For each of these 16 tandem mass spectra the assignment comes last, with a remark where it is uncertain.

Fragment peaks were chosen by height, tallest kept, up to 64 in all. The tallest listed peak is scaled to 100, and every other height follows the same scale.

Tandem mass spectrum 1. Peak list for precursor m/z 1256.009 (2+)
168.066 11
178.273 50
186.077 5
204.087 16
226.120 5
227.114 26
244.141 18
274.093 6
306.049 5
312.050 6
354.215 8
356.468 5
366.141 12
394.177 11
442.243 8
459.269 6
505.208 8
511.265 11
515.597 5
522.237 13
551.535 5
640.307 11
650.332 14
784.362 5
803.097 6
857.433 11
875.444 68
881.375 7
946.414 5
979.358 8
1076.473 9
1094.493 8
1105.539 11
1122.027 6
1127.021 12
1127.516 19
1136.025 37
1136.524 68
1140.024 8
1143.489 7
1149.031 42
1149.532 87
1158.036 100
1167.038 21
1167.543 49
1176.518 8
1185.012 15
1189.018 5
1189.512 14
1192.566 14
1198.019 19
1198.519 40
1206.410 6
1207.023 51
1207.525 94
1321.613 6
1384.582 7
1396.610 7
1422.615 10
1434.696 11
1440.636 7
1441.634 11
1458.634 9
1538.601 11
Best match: SRPTS(ph)EGS(ph)DIESTEPQKQC(cam)SK
How sure: 95%
Modified residues: phosphorylation on S5, phosphorylation on S8 and carbamidomethylation on C19
Fragment ions:
227.114 b2-17
244.141 b2
354.215 int(PQK)
394.177 y3
442.243 b4
505.208 y4-17
511.265 b5-98
522.237 y4
640.307 b6-98
650.332 y5
857.433 y7-18
875.444 y7
946.414 b17-98^2
979.358 b9-98
1105.539 y9
1192.566 y10
1207.023 precursor-98^2
1207.525 precursor-98^2+i
1321.613 y11
1434.696 y12
1538.601 b14-98

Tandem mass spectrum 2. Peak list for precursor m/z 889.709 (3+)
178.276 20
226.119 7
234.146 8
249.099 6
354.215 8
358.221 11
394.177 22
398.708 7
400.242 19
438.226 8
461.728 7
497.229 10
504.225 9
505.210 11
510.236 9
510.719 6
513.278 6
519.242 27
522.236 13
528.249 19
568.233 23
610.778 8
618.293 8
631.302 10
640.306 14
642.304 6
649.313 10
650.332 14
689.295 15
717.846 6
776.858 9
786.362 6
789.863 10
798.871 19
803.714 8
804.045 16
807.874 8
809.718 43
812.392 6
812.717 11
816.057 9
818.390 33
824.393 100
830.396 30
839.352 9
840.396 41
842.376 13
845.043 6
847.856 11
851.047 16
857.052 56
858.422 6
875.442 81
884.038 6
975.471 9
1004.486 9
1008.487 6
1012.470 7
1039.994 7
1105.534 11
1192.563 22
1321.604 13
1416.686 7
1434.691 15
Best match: RSRPTS(ph)EGS(ph)DIESTEPQKQC(cam)SK
How sure: 60%
Next best: RSRPT(ph)SEGS(ph)DIESTEPQKQC(cam)SK (confidence 25%); RS(ph)RPTSEGS(ph)DIESTEPQKQC(cam)SK (confidence 5%)
Fragment ions for the first candidate:
234.146 y2
354.215 int(PQK)
394.177 y3
398.708 b7-98^2
400.242 b3
438.226 y7^2
504.225 y4-18
505.210 y4-17
510.719 b9-98^2
522.236 y4
568.233 b10-98^2
642.304 int(PQKQC(cam))
650.332 y5
689.295 b12-98^2
717.846 y12^2
847.856 b15-98^2
857.052 precursor-98^3
858.422 y7-17
875.442 y7
884.038 precursor-17^3
1004.486 y8
1105.534 y9
1192.563 y10
1321.604 y11
1416.686 y12-18
1434.691 y12

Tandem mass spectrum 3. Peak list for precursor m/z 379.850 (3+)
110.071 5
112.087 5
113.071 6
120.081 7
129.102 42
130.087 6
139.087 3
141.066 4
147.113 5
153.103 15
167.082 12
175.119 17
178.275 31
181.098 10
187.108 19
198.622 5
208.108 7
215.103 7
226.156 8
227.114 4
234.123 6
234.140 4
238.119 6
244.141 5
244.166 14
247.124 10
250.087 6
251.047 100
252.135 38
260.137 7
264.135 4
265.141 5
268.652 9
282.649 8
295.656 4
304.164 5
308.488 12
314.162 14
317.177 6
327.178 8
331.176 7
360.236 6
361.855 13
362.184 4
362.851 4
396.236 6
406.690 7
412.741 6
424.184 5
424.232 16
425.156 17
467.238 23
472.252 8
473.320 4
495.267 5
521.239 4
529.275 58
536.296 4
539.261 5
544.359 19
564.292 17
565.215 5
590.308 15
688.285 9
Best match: unassigned

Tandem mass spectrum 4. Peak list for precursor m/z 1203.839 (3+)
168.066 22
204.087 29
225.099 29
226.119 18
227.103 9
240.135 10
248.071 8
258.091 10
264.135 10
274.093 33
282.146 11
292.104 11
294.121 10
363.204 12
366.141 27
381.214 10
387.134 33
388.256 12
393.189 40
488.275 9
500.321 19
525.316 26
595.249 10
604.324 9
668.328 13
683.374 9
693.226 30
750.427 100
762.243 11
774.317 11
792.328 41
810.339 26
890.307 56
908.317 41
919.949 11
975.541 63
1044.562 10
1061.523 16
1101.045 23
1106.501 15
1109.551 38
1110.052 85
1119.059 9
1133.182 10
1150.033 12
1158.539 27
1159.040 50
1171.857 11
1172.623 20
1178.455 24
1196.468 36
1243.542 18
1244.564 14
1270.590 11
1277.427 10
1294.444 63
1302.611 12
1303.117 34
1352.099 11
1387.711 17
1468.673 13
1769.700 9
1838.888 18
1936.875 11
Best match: HSS(ph)VSDSQPC(cam)EPPSVGTEYSQGAS(ph)PQPQHQLK
How sure: 70%
Next best: HSSVS(ph)DSQPC(cam)EPPSVGTEYSQGAS(ph)PQPQHQLK (confidence 25%)
Fragment ions for the first candidate:
225.099 b2
226.119 int(QP)
227.103 int(EP)
258.091 int(PC(cam))
264.135 int(PPS-18)
282.146 int(PPS)
294.121 b3-98
381.214 int(PPSV)
387.134 int(PC(cam)E)
388.256 y3
393.189 b4-98
488.275 y8^2
525.316 y4
595.249 b6-98
604.324 int(PQHQL)
693.226 b6
750.427 y6
762.243 b7-18
810.339 b8-98
890.307 b8-18
908.317 b8
975.541 y8
1044.562 y9-98
1109.551 y21-98^2
1110.052 y21-98^2+i
1150.033 y21-17^2
1158.539 y21^2
1159.040 y21^2+i
1172.623 y11-98
1196.468 b11-98
1270.590 y11
1277.427 b11-17
1294.444 b11
1302.611 y24-98^2
1303.117 y24-98^2+i
1387.711 y13-98
1468.673 y13-17

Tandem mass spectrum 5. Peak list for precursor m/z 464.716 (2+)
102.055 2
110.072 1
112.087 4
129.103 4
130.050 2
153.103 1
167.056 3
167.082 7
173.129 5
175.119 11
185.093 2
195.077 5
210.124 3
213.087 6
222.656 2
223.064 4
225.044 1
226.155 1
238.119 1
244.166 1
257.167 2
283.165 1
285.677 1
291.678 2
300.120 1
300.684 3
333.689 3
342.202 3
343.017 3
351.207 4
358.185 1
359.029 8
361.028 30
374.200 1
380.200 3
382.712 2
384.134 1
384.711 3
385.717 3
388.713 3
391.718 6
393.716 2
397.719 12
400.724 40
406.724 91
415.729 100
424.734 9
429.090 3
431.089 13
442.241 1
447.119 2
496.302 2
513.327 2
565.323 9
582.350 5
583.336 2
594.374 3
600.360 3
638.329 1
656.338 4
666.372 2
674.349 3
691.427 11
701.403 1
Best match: (ac)-STSS(ph)LRR
How sure: 95%
Modified residues: acetylation on the N-terminus and phosphorylation on S4
Fragment ions:
102.055 a1
112.087 immonium R-17
130.050 b1
175.119 y1
213.087 b2-18
257.167 y4-98^2
300.120 b3-18
300.684 y5-98^2
351.207 y6-98^2
415.729 precursor-98^2
513.327 y4-98
600.360 y5-98
656.338 b6-98
701.403 y6-98

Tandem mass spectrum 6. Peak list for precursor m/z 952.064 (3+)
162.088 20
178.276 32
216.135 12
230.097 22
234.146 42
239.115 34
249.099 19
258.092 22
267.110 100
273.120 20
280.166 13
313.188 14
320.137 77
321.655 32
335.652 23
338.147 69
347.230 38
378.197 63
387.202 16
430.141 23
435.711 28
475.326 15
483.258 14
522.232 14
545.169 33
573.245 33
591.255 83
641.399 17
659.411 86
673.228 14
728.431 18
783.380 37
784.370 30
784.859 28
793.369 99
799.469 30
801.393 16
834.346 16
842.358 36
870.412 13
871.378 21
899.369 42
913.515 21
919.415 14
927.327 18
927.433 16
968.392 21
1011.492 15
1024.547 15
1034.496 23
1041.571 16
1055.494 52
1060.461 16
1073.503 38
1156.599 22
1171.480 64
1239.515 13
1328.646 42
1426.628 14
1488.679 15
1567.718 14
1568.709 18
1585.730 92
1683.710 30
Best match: HEAPSS(ph)PISGQPC(cam)GDDQNAS(ph)PSKLSK
How sure: 95%
Modified residues: phosphorylation on S6, carbamidomethylation on C13 and phosphorylation on S20
Fragment ions:
216.135 y2-18
230.097 int(PC(cam)-28)
234.146 y2
239.115 a2
249.099 b2-18
258.092 int(PC(cam))
267.110 b2
273.120 int(SGQ)
313.188 int(PSK)
320.137 b3-18
338.147 b3
347.230 y3
430.141 int(PC(cam)GD)
475.326 y4
483.258 int(PISGQ)
522.232 b5
545.169 int(PC(cam)GDD)
591.255 b6-98
641.399 y6-18
659.411 y6
673.228 int(PC(cam)GDDQ)
728.431 y7-98
793.369 y15-98^2
799.469 y8-98
801.393 b8-98
842.358 y15^2
871.378 a8
899.369 b8
913.515 y9-98
919.415 precursor-98^3
968.392 b9-18
1011.492 y9
1034.496 y20-98^2
1041.571 y10-98
1073.503 b11-98
1156.599 y11-98
1171.480 b11
1328.646 y13-98
1426.628 y13
1488.679 y14-98
1585.730 y15-98
1683.710 y15

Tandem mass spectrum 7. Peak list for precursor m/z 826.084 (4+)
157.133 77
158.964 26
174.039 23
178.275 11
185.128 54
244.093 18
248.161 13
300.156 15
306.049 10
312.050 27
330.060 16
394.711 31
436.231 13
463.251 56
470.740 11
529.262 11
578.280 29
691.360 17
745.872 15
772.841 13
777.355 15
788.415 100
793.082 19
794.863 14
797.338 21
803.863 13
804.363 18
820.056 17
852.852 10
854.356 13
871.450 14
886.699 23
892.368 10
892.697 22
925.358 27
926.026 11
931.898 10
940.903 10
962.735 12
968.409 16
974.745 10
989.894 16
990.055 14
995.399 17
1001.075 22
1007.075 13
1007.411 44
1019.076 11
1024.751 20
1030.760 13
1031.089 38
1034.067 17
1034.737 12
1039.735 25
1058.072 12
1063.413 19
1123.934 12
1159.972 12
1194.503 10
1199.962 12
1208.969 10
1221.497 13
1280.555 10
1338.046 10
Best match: LADQTPHDDNSENC(cam)PNRS(ph)GGST(ph)PLDSQTK
How sure: 70%
Next best: LADQTPHDDNSENC(cam)PNRSGGS(ph)T(ph)PLDSQTK (confidence 25%)
Fragment ions for the first candidate:
157.133 a2
185.128 b2
244.093 int(DQ)
248.161 y2
300.156 b3
394.711 y7^2
436.231 y8-98^2
463.251 y4
529.262 b5
578.280 y5
691.360 y6
788.415 y7
803.863 y15-98^2
804.363 y15-98^2+i
852.852 y15^2
871.450 y8-98
940.903 y17-98^2
989.894 y17^2
1039.735 y27^3
1063.413 y28^3
1194.503 b11
1338.046 y24-98^2

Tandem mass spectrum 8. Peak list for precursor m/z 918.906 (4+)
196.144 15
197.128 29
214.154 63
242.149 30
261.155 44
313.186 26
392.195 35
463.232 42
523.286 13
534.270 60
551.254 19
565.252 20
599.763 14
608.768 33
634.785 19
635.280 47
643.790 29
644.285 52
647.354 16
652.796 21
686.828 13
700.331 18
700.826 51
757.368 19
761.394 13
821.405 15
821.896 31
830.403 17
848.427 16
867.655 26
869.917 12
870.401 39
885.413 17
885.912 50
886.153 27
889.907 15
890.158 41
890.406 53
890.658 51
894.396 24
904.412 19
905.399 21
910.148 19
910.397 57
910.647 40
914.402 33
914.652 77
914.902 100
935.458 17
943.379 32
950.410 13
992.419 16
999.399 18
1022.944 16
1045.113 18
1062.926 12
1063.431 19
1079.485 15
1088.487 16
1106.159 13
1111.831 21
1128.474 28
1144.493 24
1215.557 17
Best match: unidentified

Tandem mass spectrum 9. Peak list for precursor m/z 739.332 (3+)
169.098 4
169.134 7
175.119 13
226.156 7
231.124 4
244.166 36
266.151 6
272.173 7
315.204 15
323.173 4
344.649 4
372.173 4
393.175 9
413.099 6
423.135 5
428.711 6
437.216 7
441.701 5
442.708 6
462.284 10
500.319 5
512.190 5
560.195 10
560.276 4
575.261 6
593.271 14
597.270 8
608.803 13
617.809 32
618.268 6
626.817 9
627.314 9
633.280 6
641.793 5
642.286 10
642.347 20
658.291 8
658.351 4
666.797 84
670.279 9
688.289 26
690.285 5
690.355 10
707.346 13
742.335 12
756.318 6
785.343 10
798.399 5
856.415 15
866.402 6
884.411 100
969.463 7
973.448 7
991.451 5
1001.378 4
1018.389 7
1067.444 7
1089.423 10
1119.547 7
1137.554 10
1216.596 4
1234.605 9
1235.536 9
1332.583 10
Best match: KHC(cam)FDPVPPAGNSS(ph)PTEAPK
How sure: 85%
Next best: KHC(cam)FDPVPPAGNS(ph)SPTEAPK (confidence 15%)
Modified residues: carbamidomethylation on C3 and phosphorylation on S14
Fragment ions for the first candidate:
169.098 int(PA)
226.156 y2-18
244.166 y2
266.151 int(PPA)
315.204 y3
323.173 int(PPAG)
344.649 b5^2
393.175 b6^2
423.135 int(C(cam)FD)
437.216 int(PPAGN)
442.708 b7^2
560.195 int(HC(cam)FD)
617.809 y13-98^2
618.268 y12^2
642.347 y6
666.797 y13^2
670.279 b5-18
688.289 b5
785.343 b6
798.399 y8-98
856.415 a7
866.402 b7-18
884.411 b7
969.463 y10-98
1067.444 y10
1137.554 y12-98
1234.605 y13-98
1235.536 y12
1332.583 y13

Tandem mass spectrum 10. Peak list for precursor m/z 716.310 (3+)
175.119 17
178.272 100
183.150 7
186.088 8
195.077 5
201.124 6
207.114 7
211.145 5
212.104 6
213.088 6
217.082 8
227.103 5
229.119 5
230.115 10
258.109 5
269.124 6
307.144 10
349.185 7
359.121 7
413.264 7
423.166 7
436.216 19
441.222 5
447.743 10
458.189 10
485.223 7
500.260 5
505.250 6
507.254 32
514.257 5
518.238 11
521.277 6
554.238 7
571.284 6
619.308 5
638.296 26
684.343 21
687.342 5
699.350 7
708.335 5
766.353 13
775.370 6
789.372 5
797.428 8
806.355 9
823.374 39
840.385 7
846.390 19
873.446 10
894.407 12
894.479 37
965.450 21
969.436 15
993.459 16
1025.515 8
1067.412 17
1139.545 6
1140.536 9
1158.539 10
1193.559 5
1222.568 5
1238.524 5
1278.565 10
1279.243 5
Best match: AM(ox)TLS(ph)PQEEVAAGQMASSSR
How sure: 90%
Next best: AM(ox)T(ph)LSPQEEVAAGQMASSSR (confidence 5%)
Modified residues: oxidation on M2 and phosphorylation on S5
Fragment ions for the first candidate:
175.119 y1
349.185 y3
436.216 y4
507.254 y5
638.296 y6
766.353 y7
806.355 y8-17
823.374 y8
894.407 y9
965.450 y10
1193.559 y12

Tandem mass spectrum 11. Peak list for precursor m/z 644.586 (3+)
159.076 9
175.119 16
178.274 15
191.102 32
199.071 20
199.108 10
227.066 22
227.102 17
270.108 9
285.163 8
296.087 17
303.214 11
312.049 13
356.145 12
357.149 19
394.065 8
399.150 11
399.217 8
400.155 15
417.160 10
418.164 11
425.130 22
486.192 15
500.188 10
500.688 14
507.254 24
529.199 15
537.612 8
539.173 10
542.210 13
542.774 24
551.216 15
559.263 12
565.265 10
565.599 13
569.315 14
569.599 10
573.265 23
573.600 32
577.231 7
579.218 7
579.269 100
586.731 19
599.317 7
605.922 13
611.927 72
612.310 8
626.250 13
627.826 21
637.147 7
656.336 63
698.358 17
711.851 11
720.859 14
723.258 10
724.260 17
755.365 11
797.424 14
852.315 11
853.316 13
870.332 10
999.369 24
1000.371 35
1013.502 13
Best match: (ac)-S(ph)DS(ph)EGGLASEVEHEKR
How sure: 99%
Modified residues: acetylation on the N-terminus, phosphorylation on S1 and phosphorylation on S3
Fragment ions:
175.119 y1
227.066 b2-98
285.163 y4^2
303.214 y2
394.065 b3-98
399.217 y6^2
507.254 y8^2
542.774 y9^2
569.315 y4
599.317 y10^2
611.927 precursor-98^3
627.826 y11^2
637.147 b6-98
656.336 y12^2
698.358 y5
711.851 y13-18^2
720.859 y13^2
755.365 y14-98^2
797.424 y6
1013.502 y8

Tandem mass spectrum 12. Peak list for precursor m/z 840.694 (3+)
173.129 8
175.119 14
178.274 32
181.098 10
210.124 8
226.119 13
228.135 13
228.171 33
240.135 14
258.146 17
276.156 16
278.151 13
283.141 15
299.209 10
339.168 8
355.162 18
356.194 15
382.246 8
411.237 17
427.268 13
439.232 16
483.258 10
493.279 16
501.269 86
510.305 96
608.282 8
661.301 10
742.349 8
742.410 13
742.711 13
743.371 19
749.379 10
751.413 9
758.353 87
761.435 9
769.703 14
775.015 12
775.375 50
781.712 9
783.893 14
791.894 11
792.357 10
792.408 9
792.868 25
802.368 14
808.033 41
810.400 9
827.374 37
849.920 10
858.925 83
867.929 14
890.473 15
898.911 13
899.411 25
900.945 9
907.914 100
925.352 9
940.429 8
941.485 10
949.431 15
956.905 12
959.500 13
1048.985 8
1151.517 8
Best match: VKAQT(ph)PPGPSLS(ph)GSKS(ph)PC(cam)PQEK
How sure: 45%
Next best: VKAQT(ph)PPGPS(ph)LSGSKS(ph)PC(cam)PQEK (confidence 30%); VKAQT(ph)PPGPSLSGS(ph)KS(ph)PC(cam)PQEK (confidence 20%)
Fragment ions for the first candidate:
226.119 int(PQ)
228.171 b2
258.146 y2-18
276.156 y2
299.209 b3
339.168 int(PGPS)
355.162 int(PQE)
427.268 b4
483.258 y4-18
501.269 y4
510.305 b5-98
608.282 b5
661.301 y5
749.379 b15-98^2
758.353 y6
761.435 b8-98
808.033 precursor-98^3
827.374 y7-98
907.914 y17-98^2
925.352 y7
956.905 y17^2

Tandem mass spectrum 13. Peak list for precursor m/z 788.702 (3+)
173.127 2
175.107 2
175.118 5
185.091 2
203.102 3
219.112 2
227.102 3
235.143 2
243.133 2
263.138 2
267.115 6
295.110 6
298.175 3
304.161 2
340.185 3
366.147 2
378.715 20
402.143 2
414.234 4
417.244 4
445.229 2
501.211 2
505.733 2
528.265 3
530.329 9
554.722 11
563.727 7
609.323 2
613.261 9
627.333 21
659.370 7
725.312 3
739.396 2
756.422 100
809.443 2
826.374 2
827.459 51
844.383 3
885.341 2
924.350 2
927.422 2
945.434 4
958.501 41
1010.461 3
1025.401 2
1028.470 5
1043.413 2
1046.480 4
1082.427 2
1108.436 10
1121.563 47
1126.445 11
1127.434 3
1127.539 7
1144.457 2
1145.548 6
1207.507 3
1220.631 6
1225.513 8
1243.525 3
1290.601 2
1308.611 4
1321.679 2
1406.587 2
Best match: TTLET(ph)VC(cam)GTTVYMAPELIER
How sure: 98%
Modified residues: phosphorylation on T5 and carbamidomethylation on C7
Fragment ions:
175.107 a2
175.118 y1
185.091 b2-18
203.102 b2
227.102 int(PE)
235.143 int(VY-28)
243.133 int(LE)
263.138 int(VY)
267.115 int(YM-28)
295.110 int(YM)
298.175 b3-18
304.161 y2
340.185 int(PEL)
366.147 int(YMA)
378.715 y6^2
414.234 y7^2
417.244 y3
445.229 b4
528.265 b5-98
530.329 y4
627.333 b6-98
659.370 y5
725.312 b6
739.396 y6-17
756.422 y6
809.443 y7-18
827.459 y7
844.383 b8-98
885.341 b7
924.350 b8-18
945.434 b9-98
958.501 y8
1025.401 b9-18
1043.413 b9
1046.480 b10-98
1121.563 y9
1126.445 b10-18
1127.434 b10-18+i
1144.457 b10
1145.548 b11-98
1220.631 y10
1225.513 b11-18
1243.525 b11
1308.611 b12-98
1321.679 y11
1406.587 b12

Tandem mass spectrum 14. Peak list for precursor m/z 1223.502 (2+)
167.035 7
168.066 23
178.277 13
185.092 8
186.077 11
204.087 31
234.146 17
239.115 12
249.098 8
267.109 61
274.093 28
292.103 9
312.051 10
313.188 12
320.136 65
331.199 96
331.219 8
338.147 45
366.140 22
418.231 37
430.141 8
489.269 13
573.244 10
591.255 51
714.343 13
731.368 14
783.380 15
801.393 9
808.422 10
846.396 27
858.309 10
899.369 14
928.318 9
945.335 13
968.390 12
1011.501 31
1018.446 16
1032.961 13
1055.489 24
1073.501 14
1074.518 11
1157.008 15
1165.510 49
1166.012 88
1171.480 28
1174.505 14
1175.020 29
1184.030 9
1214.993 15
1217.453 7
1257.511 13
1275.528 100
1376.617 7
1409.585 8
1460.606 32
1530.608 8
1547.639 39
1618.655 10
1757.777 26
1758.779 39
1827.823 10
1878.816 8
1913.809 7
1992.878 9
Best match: HEAPSS(ph)PISGQPC(cam)GDDQNASPSK
How sure: 80%
Next best: HEAPS(ph)SPISGQPC(cam)GDDQNASPSK (confidence 20%)
Fragment ions for the first candidate:
185.092 int(PS)
234.146 y2
239.115 a2
249.098 b2-18
267.109 b2
313.188 y3-18
320.136 b3-18
331.199 y3
338.147 b3
418.231 y4
430.141 int(PC(cam)GD)
489.269 y5
591.255 b6-98
714.343 y7-17
731.368 y7
801.393 b8-98
846.396 y8
899.369 b8
968.390 b9-18
1018.446 y10
1073.501 b11-98
1074.518 b11-98+i
1171.480 b11
1214.993 precursor-17^2
1257.511 y12-18
1275.528 y12
1460.606 y14
1530.608 y15-17
1547.639 y15
1757.777 y17
1758.779 y17+i

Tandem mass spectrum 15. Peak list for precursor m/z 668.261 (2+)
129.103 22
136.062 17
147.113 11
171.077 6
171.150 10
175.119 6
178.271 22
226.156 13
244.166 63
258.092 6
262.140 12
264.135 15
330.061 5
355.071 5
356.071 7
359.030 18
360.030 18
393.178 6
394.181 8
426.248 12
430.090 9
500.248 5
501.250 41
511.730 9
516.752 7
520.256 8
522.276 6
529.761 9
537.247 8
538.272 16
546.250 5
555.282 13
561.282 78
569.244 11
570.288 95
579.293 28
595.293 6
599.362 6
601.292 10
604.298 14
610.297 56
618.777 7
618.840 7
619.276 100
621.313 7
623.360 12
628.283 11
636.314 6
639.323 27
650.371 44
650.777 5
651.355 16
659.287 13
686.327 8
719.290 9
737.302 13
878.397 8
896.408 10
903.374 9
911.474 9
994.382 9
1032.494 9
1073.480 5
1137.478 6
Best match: RS(ph)LSGSS(ph)PC(cam)PK
How sure: 55%
Next best: RSLS(ph)GSS(ph)PC(cam)PK (confidence 15%); RS(ph)LSGS(ph)SPC(cam)PK (confidence 15%); RSLSGS(ph)S(ph)PC(cam)PK (confidence 5%)
Fragment ions for the first candidate:
129.103 y1-18
147.113 y1
226.156 y2-18
244.166 y2
426.248 b4-98
501.250 y4
570.288 b6-98
619.276 precursor-98^2
737.302 b7-98
994.382 b9-98

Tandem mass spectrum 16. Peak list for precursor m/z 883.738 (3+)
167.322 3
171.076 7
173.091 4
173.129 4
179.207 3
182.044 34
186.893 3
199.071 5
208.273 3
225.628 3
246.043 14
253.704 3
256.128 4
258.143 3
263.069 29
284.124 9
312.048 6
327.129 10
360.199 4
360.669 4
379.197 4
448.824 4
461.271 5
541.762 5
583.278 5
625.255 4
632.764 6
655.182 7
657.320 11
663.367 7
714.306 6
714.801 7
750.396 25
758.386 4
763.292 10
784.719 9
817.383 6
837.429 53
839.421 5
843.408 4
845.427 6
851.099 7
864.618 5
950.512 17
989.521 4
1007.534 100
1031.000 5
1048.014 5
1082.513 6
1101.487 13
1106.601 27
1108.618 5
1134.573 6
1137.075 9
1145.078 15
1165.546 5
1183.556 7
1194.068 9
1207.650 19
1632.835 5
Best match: unassigned

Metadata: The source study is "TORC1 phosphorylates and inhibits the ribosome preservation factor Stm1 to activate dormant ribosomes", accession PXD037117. Organisms in this study: Saccharomyces cerevisiae and Homo sapiens. The experiment used Orbitrap Fusion Lumos as its mass spectrometer.